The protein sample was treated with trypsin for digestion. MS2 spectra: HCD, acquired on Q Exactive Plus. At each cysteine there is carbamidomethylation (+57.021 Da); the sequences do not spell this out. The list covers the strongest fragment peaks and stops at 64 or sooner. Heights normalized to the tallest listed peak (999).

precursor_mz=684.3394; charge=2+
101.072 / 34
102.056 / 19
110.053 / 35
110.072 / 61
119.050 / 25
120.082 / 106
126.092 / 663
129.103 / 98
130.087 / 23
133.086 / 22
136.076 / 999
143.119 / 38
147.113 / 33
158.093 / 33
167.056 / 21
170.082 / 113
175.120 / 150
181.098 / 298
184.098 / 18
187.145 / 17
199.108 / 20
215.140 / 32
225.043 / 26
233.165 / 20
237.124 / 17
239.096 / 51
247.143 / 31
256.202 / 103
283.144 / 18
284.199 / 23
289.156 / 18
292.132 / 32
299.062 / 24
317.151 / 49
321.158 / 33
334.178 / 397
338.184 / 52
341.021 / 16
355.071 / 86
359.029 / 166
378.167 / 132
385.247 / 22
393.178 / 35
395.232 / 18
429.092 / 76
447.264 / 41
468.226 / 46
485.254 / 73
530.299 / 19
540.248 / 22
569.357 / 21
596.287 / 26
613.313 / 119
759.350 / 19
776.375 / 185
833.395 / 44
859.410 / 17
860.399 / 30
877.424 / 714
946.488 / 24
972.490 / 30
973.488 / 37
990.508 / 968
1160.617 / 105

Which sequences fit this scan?
YK[+86.0004]ITYQFYR
Conf.: 0.99
Other candidates: -

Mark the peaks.
136.08  immonium Y
990.51  y7
877.42  y6
776.38  y5
175.12  y1
378.17  b2
613.31  y4
120.08  immonium F
485.25  y3
338.18  y2
468.23  y3-NH3
973.49  y7-NH3
393.18  internal TYQ
101.07  immonium Q
321.16  y2-NH3
158.09  y1-NH3
215.14  internal IT
292.13  internal YQ
972.49  y7-H2O
860.40  y6-NH3
596.29  y4-NH3
540.25  internal TYQF
759.35  y5-NH3
859.41  y6-H2O
187.15  internal IT-CO

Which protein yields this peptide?
Photosystem I reaction center subunit II, chloroplastic (ZEAMMB73_Zm00001d013039, A0A1D6GF65), residues 175 to 183; number of other genes with the same peptide: 6.

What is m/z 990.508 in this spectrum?
For m/z 990.508, the assignment is y7: the last 7 residues (ITYQFYR), charge 1+.

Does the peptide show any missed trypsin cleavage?
No.

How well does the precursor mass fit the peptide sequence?
Calculation gives m/z 684.3352, hence an error of +6.2 ppm.